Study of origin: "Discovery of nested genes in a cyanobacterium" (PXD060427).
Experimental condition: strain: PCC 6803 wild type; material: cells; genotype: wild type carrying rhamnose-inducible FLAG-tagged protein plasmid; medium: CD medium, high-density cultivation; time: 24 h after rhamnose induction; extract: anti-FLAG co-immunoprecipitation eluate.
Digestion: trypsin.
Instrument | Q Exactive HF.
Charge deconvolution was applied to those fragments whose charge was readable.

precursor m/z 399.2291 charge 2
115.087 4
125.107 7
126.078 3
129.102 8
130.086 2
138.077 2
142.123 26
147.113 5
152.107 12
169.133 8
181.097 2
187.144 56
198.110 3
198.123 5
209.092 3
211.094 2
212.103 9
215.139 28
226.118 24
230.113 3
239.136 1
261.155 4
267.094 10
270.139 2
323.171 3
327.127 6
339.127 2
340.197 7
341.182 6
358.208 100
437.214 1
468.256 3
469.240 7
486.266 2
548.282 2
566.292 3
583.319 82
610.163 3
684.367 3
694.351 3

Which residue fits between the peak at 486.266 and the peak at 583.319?
It works out to 97.053, which fits proline (P) (residue mass 97.053).

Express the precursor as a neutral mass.
Take the m/z, subtract 1.00728, multiply what remains by 2, and you get 796.444 Da.

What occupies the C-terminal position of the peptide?
Residue: lysine (K).

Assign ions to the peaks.
y1 147.113
y2 261.155
y3 358.208
y4 486.266
y5 583.319
y6 684.367
b2 215.139
y1-H2O 129.102
y1-NH3 130.086
y3-H2O 340.197
y3-NH3 341.182
y4-H2O 468.256
y4-NH3 469.240
y5-NH3 566.292
a2 187.144
int PQ-CO 198.123
int PN 212.103
int PQ 226.118
int PQP 323.171
int PQPN 437.214

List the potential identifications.
LTPQPNK
Confidence: high

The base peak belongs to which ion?
m/z 358.208 is assigned as y3, that is, the last 3 residues (PNK), charge 1+.

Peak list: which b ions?
b2.